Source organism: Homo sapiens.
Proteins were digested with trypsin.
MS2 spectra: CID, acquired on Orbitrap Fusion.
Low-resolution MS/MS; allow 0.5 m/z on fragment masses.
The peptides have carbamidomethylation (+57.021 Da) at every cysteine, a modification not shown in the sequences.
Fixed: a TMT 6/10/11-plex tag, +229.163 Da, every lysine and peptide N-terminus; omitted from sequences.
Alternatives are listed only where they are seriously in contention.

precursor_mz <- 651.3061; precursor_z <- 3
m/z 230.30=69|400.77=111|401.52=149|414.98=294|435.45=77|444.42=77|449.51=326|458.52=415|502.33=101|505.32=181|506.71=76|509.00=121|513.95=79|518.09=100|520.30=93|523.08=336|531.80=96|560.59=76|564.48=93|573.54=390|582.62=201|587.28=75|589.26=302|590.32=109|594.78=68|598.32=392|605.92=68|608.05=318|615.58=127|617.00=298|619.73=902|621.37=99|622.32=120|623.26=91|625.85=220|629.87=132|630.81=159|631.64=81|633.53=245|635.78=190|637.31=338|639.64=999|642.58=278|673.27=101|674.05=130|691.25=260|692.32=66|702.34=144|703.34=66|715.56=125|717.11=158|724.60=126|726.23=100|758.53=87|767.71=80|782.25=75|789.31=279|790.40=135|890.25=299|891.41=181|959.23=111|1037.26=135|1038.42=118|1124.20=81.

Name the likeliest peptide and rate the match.
CDADHSFTSLSTPER
Assignment confidence: 0.99

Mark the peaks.
502.33 = y4, 589.26 = y5 +S, 702.34 = y6 +L, 789.31 = y7 +S, 890.25 = y8 +T, 724.60 = y13²⁺, 782.25 = y14²⁺ +D, 505.32 = b2 +CD, 691.25 = b4 +AD, 414.98 = b5²⁺ +H, 458.52 = b6²⁺ +S, 531.80 = b7²⁺ +F, 582.62 = b8²⁺ +T, 625.85 = b9²⁺ +S, 726.23 = b11²⁺ +LS, 573.54 = b8-H2O²⁺, 673.27 = b4-H2O or b10-H2O²⁺, 590.32 = y5 13C, 692.32 = b4 13C, 703.34 = y6 13C, 790.40 = y7 13C, 891.41 = y8 13C